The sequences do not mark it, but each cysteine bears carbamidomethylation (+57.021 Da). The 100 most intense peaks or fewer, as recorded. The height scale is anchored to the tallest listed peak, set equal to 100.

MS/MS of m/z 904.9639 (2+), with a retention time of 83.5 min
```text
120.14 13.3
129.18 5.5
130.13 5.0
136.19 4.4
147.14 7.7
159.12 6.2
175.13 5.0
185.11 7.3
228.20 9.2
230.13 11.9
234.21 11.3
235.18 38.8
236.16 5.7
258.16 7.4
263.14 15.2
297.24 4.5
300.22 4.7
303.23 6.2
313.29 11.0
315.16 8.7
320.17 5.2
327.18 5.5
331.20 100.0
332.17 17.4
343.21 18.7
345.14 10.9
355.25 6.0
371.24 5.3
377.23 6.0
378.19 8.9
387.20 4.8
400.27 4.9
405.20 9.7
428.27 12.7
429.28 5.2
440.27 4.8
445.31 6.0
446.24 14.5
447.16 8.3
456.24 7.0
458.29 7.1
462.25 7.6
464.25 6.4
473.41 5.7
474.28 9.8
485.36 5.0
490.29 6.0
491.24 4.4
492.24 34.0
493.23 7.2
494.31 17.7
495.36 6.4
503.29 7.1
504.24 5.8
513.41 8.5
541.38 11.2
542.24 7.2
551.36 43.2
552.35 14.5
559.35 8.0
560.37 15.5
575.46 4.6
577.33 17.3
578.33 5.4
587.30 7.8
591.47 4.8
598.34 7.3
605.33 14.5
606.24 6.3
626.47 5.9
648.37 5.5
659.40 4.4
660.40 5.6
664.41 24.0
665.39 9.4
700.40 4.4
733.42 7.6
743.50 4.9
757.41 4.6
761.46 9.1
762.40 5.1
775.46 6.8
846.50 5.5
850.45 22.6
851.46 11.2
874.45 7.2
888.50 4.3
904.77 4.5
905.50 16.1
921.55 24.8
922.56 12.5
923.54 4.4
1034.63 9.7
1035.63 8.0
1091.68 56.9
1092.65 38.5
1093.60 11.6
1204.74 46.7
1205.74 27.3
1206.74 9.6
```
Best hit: DFDGGILGLAWIGYPSK
Certainty: 0.99
Mods: none | Monoisotopic mass: 1807.9145 Da | Share of listed intensity explained: 62% | Cleavages seen: 14 of 16 | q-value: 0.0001 | Species: Exaiptasia diaphana | Observed mass: 1807.913 Da | Stretches of unproven order: D1-F2
Annotated peaks: 120.14 -> imm F, 129.18 -> y1-H2O, 136.19 -> imm Y, 147.14 -> y1, 159.12 -> imm W, 234.21 -> y2, 235.18 -> a2, 263.14 -> b2, 313.29 -> y3-H2O, 331.20 -> y3, 378.19 -> b3, 464.25 -> a5, 474.28 -> b5-H2O, 492.24 -> b5, 493.23 -> b5 isotope, 494.31 -> y4, 495.36 -> y4 isotope, 551.36 -> y5, 552.35 -> y5 isotope, 577.33 -> a6, 587.30 -> b6-H2O, 605.33 -> b6, 606.24 -> b6 isotope, 659.40 -> y12++, 664.41 -> y6, 665.39 -> y6 isotope, 700.40 -> b7-H2O, 757.41 -> b8-H2O, 775.46 -> b8, 850.45 -> y7, 851.46 -> y7 isotope, 888.50 -> b9, 921.55 -> y8, 922.56 -> y8 isotope, 1034.63 -> y9, 1035.63 -> y9 isotope, 1091.68 -> y10, 1092.65 -> y10 isotope, 1204.74 -> y11, 1205.74 -> y11 isotope

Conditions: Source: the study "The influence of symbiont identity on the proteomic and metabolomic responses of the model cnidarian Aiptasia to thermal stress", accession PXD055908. The sample was obtained from Exaiptasia diaphana. Host fraction separated from symbionts by centrifugation, freeze-dried; proteins from metabolite-extraction pellet by filter-aided prep (SDC, reduction, alkylation, trypsin), C18 desalting; nanoLC C18 gradient, Orbitrap Fusion Lumos DDA top-20 HCD, ion-trap MS2. Sample conditions: material: host tissue fraction (symbionts removed). Enzymatic digestion was performed using trypsin. Mass spectrometer Orbitrap Fusion Lumos, fragmentation HCD. Fragment masses are of low resolution, good to about 0.5 m/z.